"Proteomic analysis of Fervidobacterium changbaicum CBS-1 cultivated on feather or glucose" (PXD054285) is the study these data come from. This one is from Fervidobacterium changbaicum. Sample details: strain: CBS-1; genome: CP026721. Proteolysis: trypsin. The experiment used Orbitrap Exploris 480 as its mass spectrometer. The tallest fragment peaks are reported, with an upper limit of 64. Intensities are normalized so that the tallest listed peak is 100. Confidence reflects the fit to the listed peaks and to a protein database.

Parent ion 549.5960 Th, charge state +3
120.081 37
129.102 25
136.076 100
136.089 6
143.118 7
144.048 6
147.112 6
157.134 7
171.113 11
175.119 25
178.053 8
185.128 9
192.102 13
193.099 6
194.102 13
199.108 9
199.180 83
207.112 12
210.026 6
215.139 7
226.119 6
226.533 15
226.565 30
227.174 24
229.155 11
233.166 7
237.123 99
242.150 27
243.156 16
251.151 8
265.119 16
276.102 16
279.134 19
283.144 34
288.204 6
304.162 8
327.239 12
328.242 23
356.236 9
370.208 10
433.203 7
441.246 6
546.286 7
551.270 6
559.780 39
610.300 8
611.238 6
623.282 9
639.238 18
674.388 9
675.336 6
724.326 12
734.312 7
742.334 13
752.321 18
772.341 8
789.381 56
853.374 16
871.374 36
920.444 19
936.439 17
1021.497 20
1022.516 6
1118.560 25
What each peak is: [(175.119, "y1"), (304.162, "y2"), (674.388, "y5"), (920.444, "y7"), (1021.497, "y8"), (1118.560, "y9"), (559.780, "y9 2+"), (610.300, "y10 2+"), (265.119, "b2"), (551.270, "y9-NH3 2+"), (237.123, "a2"), (136.076, "Y immonium")]
Leading candidate: TYYTPTMDEKLER 99%
Calculated monoisotopic mass: 1645.7658 Da | Share of listed intensity explained: 32% | Cleavages seen: 8 of 12 | Measured neutral mass: 1645.766 Da